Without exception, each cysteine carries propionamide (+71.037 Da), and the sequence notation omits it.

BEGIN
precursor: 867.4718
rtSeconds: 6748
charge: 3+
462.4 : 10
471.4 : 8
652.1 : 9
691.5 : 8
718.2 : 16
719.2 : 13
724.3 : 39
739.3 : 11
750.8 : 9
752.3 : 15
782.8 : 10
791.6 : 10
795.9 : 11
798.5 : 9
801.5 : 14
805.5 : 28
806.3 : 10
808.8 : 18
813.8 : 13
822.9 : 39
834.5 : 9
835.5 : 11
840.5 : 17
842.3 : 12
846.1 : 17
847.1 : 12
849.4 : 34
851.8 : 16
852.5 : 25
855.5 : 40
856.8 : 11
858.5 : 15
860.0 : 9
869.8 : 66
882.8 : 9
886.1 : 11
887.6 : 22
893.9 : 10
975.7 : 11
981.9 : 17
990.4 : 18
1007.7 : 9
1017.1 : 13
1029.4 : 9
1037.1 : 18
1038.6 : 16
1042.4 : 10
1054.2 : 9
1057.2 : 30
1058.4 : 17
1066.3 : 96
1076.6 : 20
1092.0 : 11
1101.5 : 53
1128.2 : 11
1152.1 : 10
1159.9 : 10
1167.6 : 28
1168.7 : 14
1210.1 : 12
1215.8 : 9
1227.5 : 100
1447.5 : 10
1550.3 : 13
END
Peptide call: VVISAPAGNDLPTIVYGVNEETLTK
Certainty: fairly confident
Mods: none
Calculated monoisotopic mass: 2599.3745 Da
Error: +7.3 ppm
Bond coverage: 8 of 24
Residues whose order the peaks leave open: V1-S4, P6-A7, G8-L11, P12-V15, G17-E21, T22-T24
What each peak is: 1227.5 -> b24^2; 1066.3 -> y20^2; 1101.5 -> y21^2; 724.3 -> b15^2; 990.4 -> y9; 981.9 -> y18^2; 782.8 -> y14^2; 462.4 -> y4; 834.5 -> y7 or b17^2

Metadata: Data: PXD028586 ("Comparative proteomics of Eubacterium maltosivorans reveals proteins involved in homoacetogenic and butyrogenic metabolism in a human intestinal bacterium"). The material is from Eubacterium maltosivorans. Sample details: material: cells; time: late exponential phase. Protein cleavage by trypsin. Instrument = LTQ Orbitrap; fragmentation = CID. Fragments were measured at unit resolution, so match them within 0.5 m/z.